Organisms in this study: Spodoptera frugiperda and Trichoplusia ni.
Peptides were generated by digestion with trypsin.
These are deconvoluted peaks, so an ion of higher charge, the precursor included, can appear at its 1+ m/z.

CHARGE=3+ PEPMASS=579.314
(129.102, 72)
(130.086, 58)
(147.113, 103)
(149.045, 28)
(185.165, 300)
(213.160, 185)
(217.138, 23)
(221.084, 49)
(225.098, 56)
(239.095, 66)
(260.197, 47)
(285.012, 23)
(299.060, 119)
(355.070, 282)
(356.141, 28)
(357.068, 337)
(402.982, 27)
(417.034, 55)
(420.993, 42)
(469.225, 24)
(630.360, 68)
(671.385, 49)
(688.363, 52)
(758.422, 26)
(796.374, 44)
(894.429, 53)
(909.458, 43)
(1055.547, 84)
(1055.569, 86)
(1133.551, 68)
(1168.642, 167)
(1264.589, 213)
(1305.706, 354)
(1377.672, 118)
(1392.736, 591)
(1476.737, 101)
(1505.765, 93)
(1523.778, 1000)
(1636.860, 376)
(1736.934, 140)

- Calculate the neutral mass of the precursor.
  1734.920 Da [(m/z − 1.00728) × 3].

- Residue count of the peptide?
  16 amino acid residues.

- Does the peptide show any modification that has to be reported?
  No, none to report.

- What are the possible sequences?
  {"VLMSHLGRPDGQANLK": 0.99}

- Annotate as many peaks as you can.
  y14 1523.778, y13 1392.736, y15 1636.860, y12 1305.706, a2 185.165, b2 213.160, y11 1168.642, y1 147.113, b14 1476.737, y14-H2O 1505.765, y10 1055.569, y1-H2O 129.102, y6 630.360, y1-NH3 130.086, int SH 225.098, y13-NH3^2+ 688.363, y2 260.197, int MSH 356.141, int LMSH 469.225